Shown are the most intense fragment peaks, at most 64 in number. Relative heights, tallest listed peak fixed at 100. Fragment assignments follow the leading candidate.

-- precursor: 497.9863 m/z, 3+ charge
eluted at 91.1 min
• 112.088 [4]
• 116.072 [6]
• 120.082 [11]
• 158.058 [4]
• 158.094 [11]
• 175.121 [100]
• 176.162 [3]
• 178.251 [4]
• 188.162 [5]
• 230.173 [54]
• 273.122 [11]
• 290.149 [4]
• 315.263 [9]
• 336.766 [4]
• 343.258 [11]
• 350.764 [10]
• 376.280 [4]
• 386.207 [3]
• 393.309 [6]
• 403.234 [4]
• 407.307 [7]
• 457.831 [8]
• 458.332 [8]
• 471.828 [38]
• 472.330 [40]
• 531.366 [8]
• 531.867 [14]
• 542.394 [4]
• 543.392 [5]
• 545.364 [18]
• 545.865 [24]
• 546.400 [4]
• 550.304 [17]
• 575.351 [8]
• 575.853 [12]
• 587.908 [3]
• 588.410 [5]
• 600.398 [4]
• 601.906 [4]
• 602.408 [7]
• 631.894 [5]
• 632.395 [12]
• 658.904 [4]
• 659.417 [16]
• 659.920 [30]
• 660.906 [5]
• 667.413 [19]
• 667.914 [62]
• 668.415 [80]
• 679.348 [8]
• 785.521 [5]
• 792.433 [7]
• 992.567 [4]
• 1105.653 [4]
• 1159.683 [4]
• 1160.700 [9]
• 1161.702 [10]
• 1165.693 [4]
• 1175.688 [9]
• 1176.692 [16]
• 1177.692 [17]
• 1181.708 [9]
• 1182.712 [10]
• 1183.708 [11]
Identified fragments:
175.121 y1
290.149 y2
403.234 y3
550.304 y4
679.348 y5
792.433 y6
575.351 y7^2
343.258 b1
350.764 b2^2
407.307 b3^2
471.828 b4^2
545.364 b5^2
601.906 b6^2
659.417 b7^2
158.094 y1-NH3
273.122 y2-NH3
386.207 y3-NH3
315.263 a1
600.398 internal K[TMT6plex]IE
112.088 imm R-NH3
120.082 imm F
230.173 tag ion
472.330 b4^2 M+1
545.865 b5^2 M+1
Assignment: [TMT6plex]-IK[TMT6plex]IEFLDR
ID confidence: almost certain
PTMs: a TMT 6/10/11-plex tag on the N-terminus and a TMT 6/10/11-plex tag on K2
Share of listed intensity explained: 49%
Bond coverage: 7 of 7
Protein: DUF3786 domain-containing protein (Dhaf_3721, B8FRH7)
Protein's organism: Desulfitobacterium hafniense
Measured neutral mass: 1490.937 Da
Order not fixed by the main ion series: none

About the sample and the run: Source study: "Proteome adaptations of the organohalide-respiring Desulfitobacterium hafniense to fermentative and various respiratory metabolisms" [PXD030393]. Derived from Desulfitobacterium hafniense DCB-2. Conditions of this sample: strain: DCB-2; material: cells; extract: OFF-Gel peptide fraction; fraction: 07. Digested with trypsin. Mass spectrometer: Orbitrap Fusion Lumos. Fragmentation method: HCD.